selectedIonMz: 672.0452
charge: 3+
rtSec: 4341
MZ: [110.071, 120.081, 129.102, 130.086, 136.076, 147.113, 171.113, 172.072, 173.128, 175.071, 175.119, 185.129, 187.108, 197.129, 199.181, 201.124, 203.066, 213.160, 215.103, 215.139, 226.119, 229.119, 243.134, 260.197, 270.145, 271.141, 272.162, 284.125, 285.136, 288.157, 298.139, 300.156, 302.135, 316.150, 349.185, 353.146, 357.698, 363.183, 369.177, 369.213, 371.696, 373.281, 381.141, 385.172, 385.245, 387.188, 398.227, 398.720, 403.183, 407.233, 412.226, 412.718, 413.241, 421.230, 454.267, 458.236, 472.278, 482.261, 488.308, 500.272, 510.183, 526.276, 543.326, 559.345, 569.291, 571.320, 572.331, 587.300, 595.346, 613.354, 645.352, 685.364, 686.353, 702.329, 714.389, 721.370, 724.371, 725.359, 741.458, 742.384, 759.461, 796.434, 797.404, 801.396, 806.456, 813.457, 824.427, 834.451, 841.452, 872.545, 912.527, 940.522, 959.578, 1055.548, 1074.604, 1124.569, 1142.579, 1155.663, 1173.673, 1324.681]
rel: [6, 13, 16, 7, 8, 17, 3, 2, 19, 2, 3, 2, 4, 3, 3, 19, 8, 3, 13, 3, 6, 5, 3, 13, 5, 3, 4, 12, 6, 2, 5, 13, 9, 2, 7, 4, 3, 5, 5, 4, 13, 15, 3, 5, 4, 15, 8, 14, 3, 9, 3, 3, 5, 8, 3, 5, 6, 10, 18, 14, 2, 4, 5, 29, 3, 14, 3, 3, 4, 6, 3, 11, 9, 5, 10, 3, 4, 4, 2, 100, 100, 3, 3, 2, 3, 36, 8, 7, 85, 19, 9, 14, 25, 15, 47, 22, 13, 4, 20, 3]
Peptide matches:
1) VRDSINGVVDSISLADLLK	0.99
PTMs: none; Calculated mass: 2013.1106 Da; Intensity explained: 81%; Bonds covered: 14 of 18; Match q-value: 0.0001; Measured neutral mass: 2013.114 Da; Stretches of unproven order: V1-S4, S13-L14
Annotated peaks: 120.08 b2-NH3^2+ | 129.10 y1-H2O | 130.09 y1-NH3 | 147.11 y1 | 172.07 internal NG | 173.13 internal SI-CO | 175.07 internal DS-CO | 185.13 internal LA | 187.11 internal VD-CO | 201.12 internal SI | 203.07 internal DS | 215.10 internal VD | 229.12 internal DL | 260.20 y2 | 270.15 internal SIS-H2O | 271.14 internal NGV | 272.16 internal SLA | 284.13 internal VDS-H2O | 288.16 internal SIS | 298.14 internal DSI-H2O | 300.16 internal LAD | 302.14 internal VDS | 316.15 internal DSI | 363.18 b7-NH3^2+ | 371.70 b7^2+ | 373.28 y3 | 385.25 internal ISLA | 387.19 internal SLAD | 403.18 internal DSIS | 412.23 b8-H2O^2+ | 412.72 b8-NH3^2+ | 413.24 internal LADL | 421.23 b8^2+ | 458.24 b4 | 488.31 y4 | 543.33 a5 | 559.35 y5 | 571.32 b5 | 685.36 b6 | 714.39 a7 | 724.37 b7-H2O | 725.36 b7-NH3 | 741.46 y7-H2O | 742.38 b7 | 759.46 y7 | 813.46 y16-H2O^2+ | 824.43 b8-NH3 | 841.45 b8 | 872.55 y8 | 912.53 a9 | 940.52 b9 | 959.58 y9 | 1055.55 b10 | 1074.60 y10 | 1124.57 b11-H2O | 1142.58 b11 | 1155.66 y11-H2O | 1173.67 y11 | 1324.68 b13-H2O

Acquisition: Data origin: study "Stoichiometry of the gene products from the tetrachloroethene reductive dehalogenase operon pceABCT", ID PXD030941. Taxonomy: Dehalobacter restrictus. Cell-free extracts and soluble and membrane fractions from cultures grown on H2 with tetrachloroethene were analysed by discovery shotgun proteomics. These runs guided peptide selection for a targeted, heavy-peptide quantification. The proteins underwent trypsin digestion. Acquisition details: instrument Orbitrap Exploris 480, fragmentation HCD.